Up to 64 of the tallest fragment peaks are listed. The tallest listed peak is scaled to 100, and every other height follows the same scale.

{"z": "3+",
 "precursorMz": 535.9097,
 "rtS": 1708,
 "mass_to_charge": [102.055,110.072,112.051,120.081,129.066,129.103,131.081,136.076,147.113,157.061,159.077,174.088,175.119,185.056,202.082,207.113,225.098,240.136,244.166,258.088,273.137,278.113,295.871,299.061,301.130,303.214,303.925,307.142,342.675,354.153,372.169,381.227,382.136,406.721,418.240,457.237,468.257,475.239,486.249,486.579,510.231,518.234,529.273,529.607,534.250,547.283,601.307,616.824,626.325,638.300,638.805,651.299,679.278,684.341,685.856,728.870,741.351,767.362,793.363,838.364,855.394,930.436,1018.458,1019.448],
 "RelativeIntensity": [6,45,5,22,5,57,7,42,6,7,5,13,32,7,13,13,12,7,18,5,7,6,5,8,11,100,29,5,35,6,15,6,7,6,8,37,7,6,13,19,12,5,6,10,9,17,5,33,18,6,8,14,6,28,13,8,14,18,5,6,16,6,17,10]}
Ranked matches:
- NSEGTVYNDGTSHPK, probability 99%
Elemental formula: C66H100N20O27; Matched intensity: 32%; Taxon: Mus musculus; Stretches of unproven order: N1-S2, G4-V6, G10-T11
Peaks accounted for:
102.055: imm. E
110.072: imm. H
129.103: y1-H2O
136.076: imm. Y
147.113: y1
174.088: a2
185.056: b2-NH3
202.082: b2
244.166: y2
381.227: y3
468.257: y4
626.325: y6
638.300: y12++
638.805: y12++ isotope
741.351: y7
838.364: y8-NH3
855.394: y8
1018.458: y9

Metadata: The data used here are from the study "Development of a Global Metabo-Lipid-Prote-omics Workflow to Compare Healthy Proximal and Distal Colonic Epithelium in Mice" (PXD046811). Organism of origin: Mus musculus. Conditions of this sample: genotype: wild type; health: healthy. Cleaved with trypsin. The spectra come from Q Exactive HF-X, and fragmentation was by HCD.